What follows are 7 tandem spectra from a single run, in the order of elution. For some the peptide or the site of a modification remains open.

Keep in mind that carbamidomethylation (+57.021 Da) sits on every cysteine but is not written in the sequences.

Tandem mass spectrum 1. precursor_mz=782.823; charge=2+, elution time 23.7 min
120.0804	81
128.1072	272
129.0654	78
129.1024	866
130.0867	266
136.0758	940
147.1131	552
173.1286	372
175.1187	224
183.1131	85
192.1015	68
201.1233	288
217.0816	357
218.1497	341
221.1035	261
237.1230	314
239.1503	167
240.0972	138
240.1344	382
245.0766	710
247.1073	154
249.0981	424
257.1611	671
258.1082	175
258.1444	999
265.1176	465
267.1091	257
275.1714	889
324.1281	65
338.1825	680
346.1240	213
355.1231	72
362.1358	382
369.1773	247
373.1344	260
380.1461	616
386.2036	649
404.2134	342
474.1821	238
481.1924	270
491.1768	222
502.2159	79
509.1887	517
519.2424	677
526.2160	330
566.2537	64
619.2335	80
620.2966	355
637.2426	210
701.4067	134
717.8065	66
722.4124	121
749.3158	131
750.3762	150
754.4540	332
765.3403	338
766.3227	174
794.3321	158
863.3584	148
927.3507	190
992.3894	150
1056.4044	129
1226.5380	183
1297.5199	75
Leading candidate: VTGSYENCEM(+15.99)TEK selected as M+1 - favoured, 75%
Ions assigned:
147.1131  y1
927.3507  y7
1056.4044  y8
201.1233  b2
258.1444  b3
129.1024  y1-18
130.0867  y1-17
749.3158  y6-64
863.3584  y7-64
183.1131  b2-18
240.1344  b3-18
173.1286  a2
362.1358  internal SYE-18
380.1461  internal SYE
136.0758  immonium Y

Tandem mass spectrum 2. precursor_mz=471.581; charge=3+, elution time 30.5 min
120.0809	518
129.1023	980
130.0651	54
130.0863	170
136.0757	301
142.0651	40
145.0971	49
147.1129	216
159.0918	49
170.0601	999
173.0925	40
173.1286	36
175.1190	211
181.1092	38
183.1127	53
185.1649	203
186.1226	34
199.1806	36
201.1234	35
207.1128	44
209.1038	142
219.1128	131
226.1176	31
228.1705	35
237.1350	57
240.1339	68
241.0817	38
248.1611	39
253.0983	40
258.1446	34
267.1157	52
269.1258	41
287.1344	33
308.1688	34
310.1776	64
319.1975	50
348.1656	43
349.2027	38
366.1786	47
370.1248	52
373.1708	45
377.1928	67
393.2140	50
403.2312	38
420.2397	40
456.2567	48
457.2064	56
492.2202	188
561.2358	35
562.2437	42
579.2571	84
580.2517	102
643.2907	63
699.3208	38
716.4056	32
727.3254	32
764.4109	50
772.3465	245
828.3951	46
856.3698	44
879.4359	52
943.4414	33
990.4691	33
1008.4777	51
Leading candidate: LVKEN(+0.98)GKWM(+15.99)YK - favoured, 75%
Ions assigned:
147.1129  y1
310.1776  y2
457.2064  y3
643.2907  y4
828.3951  y6
943.4414  y7
129.1023  y1-18
130.0863  y1-17
393.2140  y3-64
764.4109  y6-64
879.4359  y7-64
1008.4777  y8-64
185.1649  a2
136.0757  immonium Y
159.0918  immonium W

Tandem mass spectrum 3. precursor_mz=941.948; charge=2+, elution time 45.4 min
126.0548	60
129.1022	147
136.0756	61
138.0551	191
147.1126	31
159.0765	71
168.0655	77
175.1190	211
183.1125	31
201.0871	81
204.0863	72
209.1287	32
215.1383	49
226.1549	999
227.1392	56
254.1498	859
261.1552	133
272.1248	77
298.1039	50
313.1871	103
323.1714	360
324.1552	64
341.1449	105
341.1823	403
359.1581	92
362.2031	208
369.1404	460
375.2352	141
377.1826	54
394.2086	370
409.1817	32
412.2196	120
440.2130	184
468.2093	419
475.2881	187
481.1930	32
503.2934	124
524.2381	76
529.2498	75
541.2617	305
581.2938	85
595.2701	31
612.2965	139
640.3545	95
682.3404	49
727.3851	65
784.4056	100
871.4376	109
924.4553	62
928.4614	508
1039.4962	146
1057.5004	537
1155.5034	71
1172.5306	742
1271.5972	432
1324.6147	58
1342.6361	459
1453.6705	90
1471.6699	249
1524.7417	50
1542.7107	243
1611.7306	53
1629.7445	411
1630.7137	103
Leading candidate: (+26.02)-NLSAEAVDEGSGSHQSLR - probable, 90%
Explained intensity: 75%
Ions assigned:
175.1190  y1
375.2352  y3
503.2934  y4
640.3545  y5
727.3851  y6
784.4056  y7
871.4376  y8
928.4614  y9
1057.5004  y10
529.2498  y10^2
1172.5306  y11
1271.5972  y12
1342.6361  y13
1471.6699  y14
1542.7107  y15
1629.7445  y16
254.1498  b2
341.1823  b3
412.2196  b4
541.2617  b5
612.2965  b6
1039.4962  y10-18
1155.5034  y11-17
1324.6147  y13-18
1453.6705  y14-18
1611.7306  y16-18
323.1714  b3-18
324.1552  b3-17
394.2086  b4-18
524.2381  b5-17
595.2701  b6-17
226.1549  a2
313.1871  a3
159.0765  internal SA
201.0871  internal AE
272.1248  internal AEA
359.1581  internal SAEA

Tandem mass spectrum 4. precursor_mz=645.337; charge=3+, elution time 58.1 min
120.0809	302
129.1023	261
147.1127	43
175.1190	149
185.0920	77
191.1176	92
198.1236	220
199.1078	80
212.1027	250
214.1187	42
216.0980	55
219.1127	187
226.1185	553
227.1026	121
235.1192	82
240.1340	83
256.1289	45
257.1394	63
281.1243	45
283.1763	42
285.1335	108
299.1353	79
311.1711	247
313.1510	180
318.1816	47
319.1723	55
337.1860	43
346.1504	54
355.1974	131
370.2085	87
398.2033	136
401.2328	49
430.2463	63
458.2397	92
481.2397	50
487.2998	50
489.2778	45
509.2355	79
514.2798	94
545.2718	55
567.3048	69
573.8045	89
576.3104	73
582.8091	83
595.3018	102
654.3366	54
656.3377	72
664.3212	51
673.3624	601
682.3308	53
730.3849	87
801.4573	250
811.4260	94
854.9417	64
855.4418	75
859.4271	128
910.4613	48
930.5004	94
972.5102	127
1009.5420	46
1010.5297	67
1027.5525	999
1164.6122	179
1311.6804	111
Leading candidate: PQSPNVFHPEKPSAVGSR - secure, 99%
Explained intensity: 78%
Ions assigned:
175.1190  y1
319.1723  y3
489.2778  y5
576.3104  y6
673.3624  y7
337.1860  y7^2
801.4573  y8
401.2328  y8^2
930.5004  y9
1027.5525  y10
514.2798  y10^2
1164.6122  y11
582.8091  y11^2
1311.6804  y12
656.3377  y12^2
811.4260  y15^2
854.9417  y16^2
226.1185  b2
313.1510  b3
1009.5420  y10-18
1010.5297  y10-17
573.8045  y11-18^2
910.4613  y17-17^2
198.1236  a2
185.0920  internal SP
199.1078  internal PE-28
212.1027  internal PN
214.1187  internal NV
216.0980  internal QS
227.1026  internal PE
235.1192  internal HP
256.1289  internal PSA
257.1394  internal FH-28
281.1243  internal SPN-18
285.1335  internal FH
299.1353  internal SPN
311.1711  internal PNV
355.1974  internal PEK
398.2033  internal SPNV
458.2397  internal PNVF
595.3018  internal PNVFH
120.0809  immonium F
855.4418  y16^2 iso1

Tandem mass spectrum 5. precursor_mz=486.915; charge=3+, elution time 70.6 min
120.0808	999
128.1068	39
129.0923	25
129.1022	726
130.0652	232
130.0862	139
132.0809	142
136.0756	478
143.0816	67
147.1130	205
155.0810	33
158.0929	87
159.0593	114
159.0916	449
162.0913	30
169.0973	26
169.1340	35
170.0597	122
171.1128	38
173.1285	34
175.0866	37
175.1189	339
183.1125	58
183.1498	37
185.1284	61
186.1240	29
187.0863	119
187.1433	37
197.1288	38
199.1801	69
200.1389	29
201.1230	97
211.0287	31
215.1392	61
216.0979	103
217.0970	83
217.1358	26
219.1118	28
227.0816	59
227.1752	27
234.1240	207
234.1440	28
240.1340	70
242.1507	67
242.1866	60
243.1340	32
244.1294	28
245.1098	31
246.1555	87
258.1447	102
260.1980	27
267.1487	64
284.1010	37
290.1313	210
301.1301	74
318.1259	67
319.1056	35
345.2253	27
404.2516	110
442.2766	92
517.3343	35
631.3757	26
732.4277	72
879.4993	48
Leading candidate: MWNFFTNIKEK selected as M+1 - probable, 95%
Explained intensity: 45%
Ions assigned:
147.1130  y1
404.2516  y3
517.3343  y4
631.3757  y5
732.4277  y6
879.4993  y7
318.1259  b2
129.1022  y1-18
130.0862  y1-17
258.1447  y2-18
290.1313  a2
120.0808  immonium F
159.0916  immonium W

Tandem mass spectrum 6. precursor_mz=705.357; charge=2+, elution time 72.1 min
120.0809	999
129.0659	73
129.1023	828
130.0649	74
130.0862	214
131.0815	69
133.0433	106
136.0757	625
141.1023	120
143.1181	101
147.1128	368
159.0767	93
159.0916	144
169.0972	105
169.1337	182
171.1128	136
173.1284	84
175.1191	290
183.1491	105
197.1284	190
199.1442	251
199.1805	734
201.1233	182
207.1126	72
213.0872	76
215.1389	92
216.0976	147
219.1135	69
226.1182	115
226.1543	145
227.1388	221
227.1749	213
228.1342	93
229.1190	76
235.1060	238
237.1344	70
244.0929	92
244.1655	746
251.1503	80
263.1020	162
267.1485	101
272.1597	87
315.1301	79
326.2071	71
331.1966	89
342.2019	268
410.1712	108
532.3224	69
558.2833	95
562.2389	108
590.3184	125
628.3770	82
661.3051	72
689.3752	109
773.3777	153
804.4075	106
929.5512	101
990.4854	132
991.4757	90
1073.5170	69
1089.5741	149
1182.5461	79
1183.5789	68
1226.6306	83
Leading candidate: LIDFFSQAQDPK selected as M+1 - probable, 90%
Explained intensity: 47%
Ions assigned:
147.1128  y1
244.1655  y2
558.2833  y5
773.3777  y7
1182.5461  y10
227.1749  b2
342.2019  b3
129.1023  y1-18
130.0862  y1-17
226.1543  y2-18
227.1388  y2-17
199.1805  a2
315.1301  internal AQD
410.1712  internal DFF
120.0809  immonium F

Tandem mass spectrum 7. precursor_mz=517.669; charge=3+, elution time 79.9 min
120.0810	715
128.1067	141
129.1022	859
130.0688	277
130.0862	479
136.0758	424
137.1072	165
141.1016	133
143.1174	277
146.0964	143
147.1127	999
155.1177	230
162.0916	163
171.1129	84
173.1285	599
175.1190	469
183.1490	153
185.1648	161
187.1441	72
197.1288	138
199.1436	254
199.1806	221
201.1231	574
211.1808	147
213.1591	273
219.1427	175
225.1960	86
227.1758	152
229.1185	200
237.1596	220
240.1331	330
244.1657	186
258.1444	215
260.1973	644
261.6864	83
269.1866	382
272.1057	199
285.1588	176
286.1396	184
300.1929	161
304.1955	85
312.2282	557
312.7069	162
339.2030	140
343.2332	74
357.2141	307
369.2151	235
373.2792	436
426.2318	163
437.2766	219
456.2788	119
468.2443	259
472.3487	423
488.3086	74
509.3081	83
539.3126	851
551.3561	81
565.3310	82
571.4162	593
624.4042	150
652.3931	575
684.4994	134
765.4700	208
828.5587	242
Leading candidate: (+26.02)-VKDLGIAGSIVVLLK - probable, 85%
Explained intensity: 49%
Ions assigned:
147.1127  y1
260.1973  y2
373.2792  y3
187.1441  y3^2
472.3487  y4
571.4162  y5
684.4994  y6
828.5587  y8
369.2151  b3
539.3126  b5
652.3931  b6
129.1022  y1-18
130.0862  y1-17
237.1596  b2-17
624.4042  a6
240.1331  internal GSI-18
258.1444  internal GSI
286.1396  internal DLG
300.1929  internal SIV
312.2282  internal IVV
357.2141  internal KDL

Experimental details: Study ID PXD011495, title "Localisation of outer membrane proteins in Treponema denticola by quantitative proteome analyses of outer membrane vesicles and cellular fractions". Sampled organism(s): Treponema denticola ATCC 35405. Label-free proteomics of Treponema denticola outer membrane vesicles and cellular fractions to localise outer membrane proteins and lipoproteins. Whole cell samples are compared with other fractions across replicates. Experimental condition: strain: ATCC 35405. Digestion protease: trypsin. The instrument in this experiment was Q Exactive.